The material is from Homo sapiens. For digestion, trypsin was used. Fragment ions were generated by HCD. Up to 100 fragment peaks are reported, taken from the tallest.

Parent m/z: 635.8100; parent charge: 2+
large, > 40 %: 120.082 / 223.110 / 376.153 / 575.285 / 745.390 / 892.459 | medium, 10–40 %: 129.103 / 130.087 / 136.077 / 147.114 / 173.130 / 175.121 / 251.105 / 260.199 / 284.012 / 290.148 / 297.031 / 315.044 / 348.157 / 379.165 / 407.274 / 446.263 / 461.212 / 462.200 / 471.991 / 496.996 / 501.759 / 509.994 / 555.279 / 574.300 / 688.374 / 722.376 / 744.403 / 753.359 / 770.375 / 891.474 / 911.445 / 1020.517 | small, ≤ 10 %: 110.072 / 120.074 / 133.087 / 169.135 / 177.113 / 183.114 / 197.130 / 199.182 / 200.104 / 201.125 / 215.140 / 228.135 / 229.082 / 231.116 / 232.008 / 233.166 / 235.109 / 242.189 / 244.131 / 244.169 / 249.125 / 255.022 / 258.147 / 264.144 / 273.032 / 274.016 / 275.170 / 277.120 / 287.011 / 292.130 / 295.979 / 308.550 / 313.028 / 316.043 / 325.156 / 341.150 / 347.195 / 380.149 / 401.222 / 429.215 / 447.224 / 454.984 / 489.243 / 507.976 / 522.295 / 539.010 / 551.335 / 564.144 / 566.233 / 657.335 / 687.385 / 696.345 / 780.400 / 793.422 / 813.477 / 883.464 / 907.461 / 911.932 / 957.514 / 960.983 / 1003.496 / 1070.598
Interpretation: SYQFGIIGN(+0.98)DR (99%)
Molecular formula: C56H83N15O19 | Calculated mass: 1269.5990 Da | Mass error: +5.1 ppm | Bonds covered: 8 of 10 | Protein match: 182 kDa tankyrase-1-binding protein (TNKS1BP1, Q9C0C2) | Location: 1121-1131 | Observed mass: 1269.605 Da
Explained peaks: {"imm F": 120.082, "imm Y": 136.077, "y1": 175.121, "a2": 223.110, "b2": 251.105, "y2": 290.148, "YQ internal": 292.130, "b3": 379.165, "y4": 462.200, "y9-H2O^2": 501.759, "b5-NH3": 566.233, "y5": 575.285, "y6": 688.374, "b6": 696.345, "y7": 745.390, "y8": 892.459, "y9-NH3": 1003.496, "y9": 1020.517}